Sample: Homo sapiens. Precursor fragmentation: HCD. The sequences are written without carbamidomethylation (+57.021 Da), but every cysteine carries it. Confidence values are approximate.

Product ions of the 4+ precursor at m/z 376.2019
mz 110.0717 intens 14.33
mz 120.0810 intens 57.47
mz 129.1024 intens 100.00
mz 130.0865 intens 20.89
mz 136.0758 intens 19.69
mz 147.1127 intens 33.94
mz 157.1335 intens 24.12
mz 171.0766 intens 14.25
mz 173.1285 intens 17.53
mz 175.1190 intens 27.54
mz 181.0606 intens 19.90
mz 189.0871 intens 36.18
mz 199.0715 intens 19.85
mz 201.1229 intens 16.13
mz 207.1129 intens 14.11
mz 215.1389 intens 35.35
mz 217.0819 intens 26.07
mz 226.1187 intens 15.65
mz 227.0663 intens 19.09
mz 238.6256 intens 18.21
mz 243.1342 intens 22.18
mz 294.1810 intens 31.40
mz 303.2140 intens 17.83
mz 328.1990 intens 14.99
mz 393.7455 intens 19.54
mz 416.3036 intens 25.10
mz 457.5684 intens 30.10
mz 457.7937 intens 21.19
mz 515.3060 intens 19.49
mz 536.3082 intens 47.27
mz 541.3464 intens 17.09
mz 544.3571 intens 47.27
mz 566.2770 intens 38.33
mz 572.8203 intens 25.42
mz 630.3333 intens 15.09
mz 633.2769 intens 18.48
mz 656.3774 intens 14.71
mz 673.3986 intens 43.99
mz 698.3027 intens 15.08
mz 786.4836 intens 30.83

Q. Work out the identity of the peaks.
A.
* 147.1127 = y1 +K
* 303.2140 = y2 +R
* 544.3571 = y4 +QI
* 673.3986 = y5 +E
* 786.4836 = y6 +L
* 393.7455 = y6^2
* 457.7937 = y7^2 +K
* 515.3060 = y8^2 +D
* 572.8203 = y9^2 +D
* 630.3333 = y10^2 +D
* 243.1342 = b2 +LE
* 129.1024 = y1-18
* 130.0865 = y1-17
* 656.3774 = y5-17
* 328.1990 = y5-18^2
* 698.3027 = b6-18
* 215.1389 = a2

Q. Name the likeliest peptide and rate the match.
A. LEDDDKLEQIRK, 0.99

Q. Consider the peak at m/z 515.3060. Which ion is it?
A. What appears at m/z 515.3060 is y8^2, namely the last 8 residues (DKLEQIRK), charge 2+.

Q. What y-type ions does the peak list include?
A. y1, y2, y4, y5, y6, y7, y8, y9 and y10.